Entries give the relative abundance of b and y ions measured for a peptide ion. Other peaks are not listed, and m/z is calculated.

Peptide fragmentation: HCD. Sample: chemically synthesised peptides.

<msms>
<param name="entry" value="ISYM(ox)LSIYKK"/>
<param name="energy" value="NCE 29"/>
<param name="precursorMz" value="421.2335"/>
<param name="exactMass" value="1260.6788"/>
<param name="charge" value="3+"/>
<ions>
<peak x="751.47" rel_int="1.000" ion="y6+"/>
<peak x="574.80" rel_int="0.925" ion="y9++"/>
<peak x="638.39" rel_int="0.891" ion="y5+"/>
<peak x="898.51" rel_int="0.737" ion="y7+"/>
<peak x="438.27" rel_int="0.610" ion="y3+"/>
<peak x="531.29" rel_int="0.448" ion="y8++"/>
<peak x="449.76" rel_int="0.438" ion="y7++"/>
<peak x="275.21" rel_int="0.415" ion="y2+"/>
<peak x="551.36" rel_int="0.399" ion="y4+"/>
<peak x="147.11" rel_int="0.390" ion="y1+"/>
<peak x="201.12" rel_int="0.288" ion="b2+"/>
<peak x="511.22" rel_int="0.280" ion="b4+"/>
<peak x="364.19" rel_int="0.139" ion="b3+"/>
<peak x="624.31" rel_int="0.054" ion="b5+"/>
<peak x="319.70" rel_int="0.026" ion="y5++"/>
<peak x="376.24" rel_int="0.016" ion="y6++"/>
</ions>
</msms>

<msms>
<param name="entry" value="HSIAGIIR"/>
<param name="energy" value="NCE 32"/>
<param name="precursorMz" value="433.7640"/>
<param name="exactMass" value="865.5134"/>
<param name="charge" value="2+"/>
<ions>
<peak x="729.46" rel_int="1.000" ion="y7+"/>
<peak x="642.43" rel_int="0.549" ion="y6+"/>
<peak x="225.10" rel_int="0.479" ion="b2+"/>
<peak x="529.35" rel_int="0.325" ion="y5+"/>
<peak x="175.12" rel_int="0.250" ion="y1+"/>
<peak x="458.31" rel_int="0.096" ion="y4+"/>
<peak x="290.17" rel_int="0.086" ion="b6++"/>
<peak x="338.18" rel_int="0.050" ion="b3+"/>
<peak x="579.32" rel_int="0.045" ion="b6+"/>
<peak x="466.24" rel_int="0.028" ion="b5+"/>
<peak x="288.20" rel_int="0.024" ion="y2+"/>
<peak x="409.22" rel_int="0.018" ion="b4+"/>
<peak x="692.41" rel_int="0.016" ion="b7+"/>
<peak x="401.29" rel_int="0.006" ion="y3+"/>
</ions>
</msms>

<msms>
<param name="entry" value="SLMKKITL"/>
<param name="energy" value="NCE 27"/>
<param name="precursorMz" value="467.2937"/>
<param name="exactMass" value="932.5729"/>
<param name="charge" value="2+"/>
<ions>
<peak x="733.46" rel_int="1.000" ion="y6+"/>
<peak x="201.12" rel_int="0.585" ion="b2+"/>
<peak x="367.24" rel_int="0.515" ion="y6++"/>
<peak x="233.15" rel_int="0.343" ion="y2+"/>
<peak x="701.44" rel_int="0.324" ion="b6+"/>
<peak x="423.78" rel_int="0.243" ion="y7++"/>
<peak x="602.42" rel_int="0.223" ion="y5+"/>
<peak x="401.75" rel_int="0.205" ion="b7++"/>
<peak x="132.10" rel_int="0.156" ion="y1+"/>
<peak x="474.33" rel_int="0.155" ion="y4+"/>
<peak x="588.35" rel_int="0.125" ion="b5+"/>
<peak x="802.49" rel_int="0.104" ion="b7+"/>
<peak x="332.16" rel_int="0.050" ion="b3+"/>
<peak x="351.22" rel_int="0.025" ion="b6++"/>
<peak x="460.26" rel_int="0.018" ion="b4+"/>
<peak x="346.23" rel_int="0.018" ion="y3+"/>
</ions>
</msms>

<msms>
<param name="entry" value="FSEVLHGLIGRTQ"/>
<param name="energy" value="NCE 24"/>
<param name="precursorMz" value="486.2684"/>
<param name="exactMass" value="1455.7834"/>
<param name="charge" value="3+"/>
<ions>
<peak x="655.36" rel_int="1.000" ion="y12++"/>
<peak x="611.85" rel_int="0.676" ion="y11++"/>
<peak x="655.86" rel_int="0.651" ion="b12++"/>
<peak x="235.11" rel_int="0.167" ion="b2+"/>
<peak x="547.33" rel_int="0.135" ion="y10++"/>
<peak x="441.25" rel_int="0.122" ion="y8++"/>
<peak x="744.44" rel_int="0.108" ion="y7+"/>
<peak x="461.25" rel_int="0.104" ion="y4+"/>
<peak x="574.33" rel_int="0.094" ion="y5+"/>
<peak x="497.79" rel_int="0.094" ion="y9++"/>
<peak x="357.18" rel_int="0.029" ion="b6++"/>
<peak x="881.50" rel_int="0.026" ion="y8+"/>
<peak x="687.41" rel_int="0.021" ion="y6+"/>
<peak x="883.47" rel_int="0.019" ion="b8+"/>
<peak x="147.08" rel_int="0.018" ion="y1+"/>
<peak x="364.15" rel_int="0.017" ion="b3+"/>
<peak x="442.24" rel_int="0.016" ion="b8++"/>
<peak x="385.70" rel_int="0.016" ion="b7++"/>
<peak x="287.67" rel_int="0.014" ion="y5++"/>
<peak x="498.78" rel_int="0.011" ion="b9++"/>
<peak x="463.22" rel_int="0.009" ion="b4+"/>
<peak x="248.12" rel_int="0.007" ion="y2+"/>
<peak x="994.58" rel_int="0.006" ion="y9+"/>
<peak x="770.38" rel_int="0.005" ion="b7+"/>
<peak x="404.23" rel_int="0.004" ion="y3+"/>
<peak x="713.36" rel_int="0.004" ion="b6+"/>
<peak x="576.30" rel_int="0.004" ion="b5+"/>
</ions>
</msms>